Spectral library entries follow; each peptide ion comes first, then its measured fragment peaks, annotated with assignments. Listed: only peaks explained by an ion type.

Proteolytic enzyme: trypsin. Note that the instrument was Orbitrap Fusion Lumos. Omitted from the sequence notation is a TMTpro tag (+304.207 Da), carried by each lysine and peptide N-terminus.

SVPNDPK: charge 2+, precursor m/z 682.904
973.562  4% = y6
874.493  39% = y5
817.436  55% = b5
777.442  3% = y4
760.409  2% = y4-NH3
702.411  4% = b4
673.894  3% = precursor-H2O^2
663.398  6% = y3
548.371  100% = y2
530.359  1% = y2-H2O
491.314  36% = b2
473.303  9% = b2-H2O
463.319  12% = a2
451.319  5% = y1
392.245  34% = b1
364.251  1% = a1
327.128  2% = internal PND
305.214  7% = whole tag
Est. probability: 0.99